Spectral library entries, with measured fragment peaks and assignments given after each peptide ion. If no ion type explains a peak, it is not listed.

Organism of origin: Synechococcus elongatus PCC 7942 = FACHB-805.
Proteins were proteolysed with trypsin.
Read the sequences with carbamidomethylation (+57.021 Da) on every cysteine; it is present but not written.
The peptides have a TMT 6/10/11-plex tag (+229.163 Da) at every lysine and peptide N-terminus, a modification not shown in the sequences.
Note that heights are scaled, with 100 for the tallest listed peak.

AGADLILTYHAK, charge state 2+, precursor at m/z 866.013
#1 110.07 | 23.7 [H immonium]
#2 136.08 | 29.9 [Y immonium]
#3 230.17 | 100.0 [intact tag]
#4 273.21 | 15.8 [a(1)]
#5 301.21 | 20.1 [b(1)]
#6 358.23 | 14.7 [b(2)]
#7 376.28 | 38.5 [y(1)]
#8 447.31 | 38.0 [y(2)]
#9 544.29 | 71.3 [b(4)]
#10 584.37 | 33.8 [y(3)]
#11 657.38 | 34.2 [b(5)]
#12 747.44 | 20.3 [y(4)]
#13 770.46 | 38.0 [b(6)]
#14 848.49 | 11.2 [y(5)]
#15 883.55 | 21.0 [b(7)]
#16 966.58 | 11.9 [b(8)-H2O]
#17 984.60 | 18.1 [b(8)]
Probability correct: 0.99